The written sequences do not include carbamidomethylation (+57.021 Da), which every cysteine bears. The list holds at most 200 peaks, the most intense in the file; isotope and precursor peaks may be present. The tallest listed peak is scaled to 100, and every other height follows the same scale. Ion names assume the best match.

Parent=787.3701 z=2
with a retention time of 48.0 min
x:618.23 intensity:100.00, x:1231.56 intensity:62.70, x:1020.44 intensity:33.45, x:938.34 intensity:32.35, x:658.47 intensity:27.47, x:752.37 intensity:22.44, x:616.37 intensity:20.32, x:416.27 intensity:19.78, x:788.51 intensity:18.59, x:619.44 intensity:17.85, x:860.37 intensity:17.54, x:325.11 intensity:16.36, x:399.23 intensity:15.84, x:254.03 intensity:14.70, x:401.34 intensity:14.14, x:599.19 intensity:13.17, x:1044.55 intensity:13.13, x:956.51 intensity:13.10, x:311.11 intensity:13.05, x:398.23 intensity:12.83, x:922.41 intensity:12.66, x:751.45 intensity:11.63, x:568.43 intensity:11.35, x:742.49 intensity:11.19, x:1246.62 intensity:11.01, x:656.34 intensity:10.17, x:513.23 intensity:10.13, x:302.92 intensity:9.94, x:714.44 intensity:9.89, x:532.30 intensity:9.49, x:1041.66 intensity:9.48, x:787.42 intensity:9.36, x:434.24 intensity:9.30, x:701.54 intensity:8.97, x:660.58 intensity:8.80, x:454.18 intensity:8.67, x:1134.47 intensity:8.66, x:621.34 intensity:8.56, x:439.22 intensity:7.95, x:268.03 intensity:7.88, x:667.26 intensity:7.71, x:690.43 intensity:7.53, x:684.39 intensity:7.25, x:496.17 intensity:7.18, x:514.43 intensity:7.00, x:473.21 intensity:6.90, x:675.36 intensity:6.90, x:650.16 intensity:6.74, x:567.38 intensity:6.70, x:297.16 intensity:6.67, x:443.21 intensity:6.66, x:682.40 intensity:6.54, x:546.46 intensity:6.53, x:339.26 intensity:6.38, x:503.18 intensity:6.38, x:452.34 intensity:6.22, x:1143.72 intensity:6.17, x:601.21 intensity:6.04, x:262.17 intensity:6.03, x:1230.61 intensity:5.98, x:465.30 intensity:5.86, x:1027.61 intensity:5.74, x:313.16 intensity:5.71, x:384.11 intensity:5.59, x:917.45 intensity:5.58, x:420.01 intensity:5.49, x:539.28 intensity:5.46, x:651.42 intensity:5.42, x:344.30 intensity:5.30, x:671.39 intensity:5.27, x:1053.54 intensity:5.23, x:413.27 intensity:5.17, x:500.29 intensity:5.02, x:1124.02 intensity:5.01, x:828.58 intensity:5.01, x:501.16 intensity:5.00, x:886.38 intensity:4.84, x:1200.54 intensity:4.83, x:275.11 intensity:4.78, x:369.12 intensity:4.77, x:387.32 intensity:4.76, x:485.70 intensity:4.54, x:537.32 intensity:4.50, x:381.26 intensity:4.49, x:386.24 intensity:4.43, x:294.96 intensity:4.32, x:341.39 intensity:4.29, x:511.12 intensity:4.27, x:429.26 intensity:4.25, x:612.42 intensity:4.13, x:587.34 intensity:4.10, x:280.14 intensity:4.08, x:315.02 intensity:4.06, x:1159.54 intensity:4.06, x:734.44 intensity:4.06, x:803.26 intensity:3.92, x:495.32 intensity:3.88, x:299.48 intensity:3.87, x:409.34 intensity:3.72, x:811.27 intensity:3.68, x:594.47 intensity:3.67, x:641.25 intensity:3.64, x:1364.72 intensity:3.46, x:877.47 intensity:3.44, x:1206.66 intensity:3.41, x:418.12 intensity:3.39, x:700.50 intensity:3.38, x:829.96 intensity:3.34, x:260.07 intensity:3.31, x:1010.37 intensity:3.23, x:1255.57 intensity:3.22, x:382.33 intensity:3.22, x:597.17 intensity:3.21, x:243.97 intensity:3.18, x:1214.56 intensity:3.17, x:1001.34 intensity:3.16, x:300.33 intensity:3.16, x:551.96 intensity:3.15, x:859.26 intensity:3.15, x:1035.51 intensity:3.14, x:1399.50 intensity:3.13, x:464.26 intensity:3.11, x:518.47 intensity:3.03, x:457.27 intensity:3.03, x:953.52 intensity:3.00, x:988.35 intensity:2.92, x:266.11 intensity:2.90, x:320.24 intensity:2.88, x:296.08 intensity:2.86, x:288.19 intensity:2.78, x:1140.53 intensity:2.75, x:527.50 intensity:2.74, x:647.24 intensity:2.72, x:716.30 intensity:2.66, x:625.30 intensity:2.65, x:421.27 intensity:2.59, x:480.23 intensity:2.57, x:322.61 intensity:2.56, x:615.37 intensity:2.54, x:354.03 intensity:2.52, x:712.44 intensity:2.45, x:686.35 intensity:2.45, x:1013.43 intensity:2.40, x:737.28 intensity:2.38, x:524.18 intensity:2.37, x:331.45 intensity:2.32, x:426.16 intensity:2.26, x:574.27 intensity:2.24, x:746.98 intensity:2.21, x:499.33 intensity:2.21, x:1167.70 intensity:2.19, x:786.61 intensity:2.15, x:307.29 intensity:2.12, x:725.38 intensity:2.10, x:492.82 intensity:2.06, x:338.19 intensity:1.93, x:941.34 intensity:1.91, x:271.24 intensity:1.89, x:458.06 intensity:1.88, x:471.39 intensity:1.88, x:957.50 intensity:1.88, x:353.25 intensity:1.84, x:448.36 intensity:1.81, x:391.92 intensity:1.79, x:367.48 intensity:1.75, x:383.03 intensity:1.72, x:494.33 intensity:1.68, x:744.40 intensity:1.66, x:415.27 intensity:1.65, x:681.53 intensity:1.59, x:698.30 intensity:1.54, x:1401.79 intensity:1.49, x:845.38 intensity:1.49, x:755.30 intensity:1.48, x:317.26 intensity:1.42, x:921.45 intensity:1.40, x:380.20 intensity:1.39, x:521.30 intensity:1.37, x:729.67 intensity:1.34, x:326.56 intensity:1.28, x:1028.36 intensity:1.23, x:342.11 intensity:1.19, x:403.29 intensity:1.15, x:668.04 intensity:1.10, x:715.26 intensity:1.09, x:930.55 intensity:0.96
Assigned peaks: 618.23 [y5]; 1231.56 [y10]; 1020.44 [y8]; 938.34 [b9-H2O]; 616.37 [y10 2+]; 416.27 [y3-H2O]; 860.37 [y7]; 325.11 [b4-H2O]; 254.03 [b3-H2O]; 956.51 [b9]; 714.44 [b7]; 434.24 [y3]; 1134.47 [y9]; 1053.54 [b10]; 537.32 [b6-NH3]; 1214.56 [y10-NH3]; 1035.51 [b10-H2O]; 1140.53 [b11]; 957.50 [b9 isotope]; 521.30 [y4]; 715.26 [b7 isotope]
Candidate sequences: {"LGTAPNCNQPSCVR": "firm, 99%"}
Elemental formula: C62H104N22O22S2; Theoretical neutral mass: 1572.7137 Da; Precursor error: +7.6 ppm; Bonds covered: 7 of 13; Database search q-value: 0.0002; Neutral mass: 1572.726 Da

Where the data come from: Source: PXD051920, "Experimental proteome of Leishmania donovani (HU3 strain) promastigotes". This one is from Leishmania donovani. Recorded for this sample: strain: HU3; material: promastigote cells; time: mid-logarithmic growth phase; medium: RPMI with 10% fetal bovine serum and hemin. Digestion enzyme: trypsin. These spectra were measured on LTQ Orbitrap Velos. Fragments were measured at unit resolution, so match them within 0.5 m/z.